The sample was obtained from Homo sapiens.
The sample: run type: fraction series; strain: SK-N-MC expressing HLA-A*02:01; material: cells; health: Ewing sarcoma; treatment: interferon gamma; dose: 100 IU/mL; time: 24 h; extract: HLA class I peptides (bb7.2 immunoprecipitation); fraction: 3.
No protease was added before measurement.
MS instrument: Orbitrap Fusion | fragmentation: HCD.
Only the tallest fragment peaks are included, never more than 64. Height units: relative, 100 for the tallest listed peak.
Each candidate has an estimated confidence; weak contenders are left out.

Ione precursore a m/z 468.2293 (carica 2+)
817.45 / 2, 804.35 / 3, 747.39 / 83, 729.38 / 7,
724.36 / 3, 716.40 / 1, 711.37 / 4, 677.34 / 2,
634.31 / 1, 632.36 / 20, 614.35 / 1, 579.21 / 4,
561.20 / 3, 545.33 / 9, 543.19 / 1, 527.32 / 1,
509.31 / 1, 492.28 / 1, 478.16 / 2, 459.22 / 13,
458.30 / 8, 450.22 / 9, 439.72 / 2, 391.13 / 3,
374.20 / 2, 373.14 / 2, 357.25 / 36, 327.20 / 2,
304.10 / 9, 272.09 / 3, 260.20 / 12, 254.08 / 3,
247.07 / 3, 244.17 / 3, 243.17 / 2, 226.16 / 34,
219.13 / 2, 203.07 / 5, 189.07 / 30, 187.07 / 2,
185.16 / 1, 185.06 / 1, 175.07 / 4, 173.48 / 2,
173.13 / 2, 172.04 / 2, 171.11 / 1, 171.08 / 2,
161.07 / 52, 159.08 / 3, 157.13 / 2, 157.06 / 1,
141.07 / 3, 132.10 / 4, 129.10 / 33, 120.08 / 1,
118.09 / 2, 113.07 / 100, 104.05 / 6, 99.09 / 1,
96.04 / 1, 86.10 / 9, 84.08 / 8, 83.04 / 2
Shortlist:
#1 GMDSSTPKL, probability 99%
Modifications: none
Elemental formula: C38H66N10O15S
Monoisotopic mass: 934.4430 Da
Precursor error: +1.1 ppm
Matched intensity: 66%
Cleavages seen: 8 of 8
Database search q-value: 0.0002
Measured neutral mass: 934.444 Da
Order taken from the database: none
Peak annotations:
84.08 immonium K-NH3
86.10 immonium L/I
104.05 immonium M
132.10 y1
157.06 int SS-H2O
161.07 a2
175.07 int SS
185.06 int DS-H2O
189.07 b2
203.07 int DS
226.16 int PK
243.17 y2-NH3
247.07 int MD
260.20 y2
304.10 b3
327.20 int TPK
357.25 y3
374.20 y7++
391.13 b4
439.72 y8++
458.30 y4
459.22 precursor-H2O++
478.16 b5
527.32 y5-H2O
545.33 y5
561.20 b6-H2O
579.21 b6
614.35 y6-H2O
632.36 y6
729.38 y7-H2O
747.39 y7
804.35 b8